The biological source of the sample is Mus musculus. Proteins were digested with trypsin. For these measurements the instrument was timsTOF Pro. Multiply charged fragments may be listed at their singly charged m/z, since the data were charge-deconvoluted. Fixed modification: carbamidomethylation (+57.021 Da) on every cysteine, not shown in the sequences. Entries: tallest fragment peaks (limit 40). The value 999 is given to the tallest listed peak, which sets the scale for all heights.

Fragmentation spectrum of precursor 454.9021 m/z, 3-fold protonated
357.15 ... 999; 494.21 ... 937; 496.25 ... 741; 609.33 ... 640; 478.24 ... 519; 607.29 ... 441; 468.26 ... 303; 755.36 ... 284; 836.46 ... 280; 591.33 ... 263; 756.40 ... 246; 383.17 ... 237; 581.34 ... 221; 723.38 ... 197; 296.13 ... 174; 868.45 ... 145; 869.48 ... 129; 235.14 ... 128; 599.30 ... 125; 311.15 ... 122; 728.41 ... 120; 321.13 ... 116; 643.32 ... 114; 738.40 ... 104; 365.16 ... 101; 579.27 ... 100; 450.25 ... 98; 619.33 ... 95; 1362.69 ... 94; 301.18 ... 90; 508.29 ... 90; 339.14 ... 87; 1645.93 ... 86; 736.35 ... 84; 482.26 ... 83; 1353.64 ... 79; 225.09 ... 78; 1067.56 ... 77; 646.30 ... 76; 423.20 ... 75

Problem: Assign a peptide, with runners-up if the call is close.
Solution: HSASLIFLHGSGH, 0.99

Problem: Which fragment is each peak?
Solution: 296.13 = b3; 339.14 = y4-H2O; 357.15 = y4; 365.16 = b4-H2O; 383.17 = b4; 468.26 = a5; 478.24 = b5-H2O; 494.21 = y5; 496.25 = b5; 581.34 = a6; 591.33 = b6-H2O; 607.29 = y6; 609.33 = b6; 728.41 = a7; 736.35 = y7-H2O; 738.40 = b7-H2O; 756.40 = b7; 869.48 = b8; 1067.56 = y10; 1362.69 = parent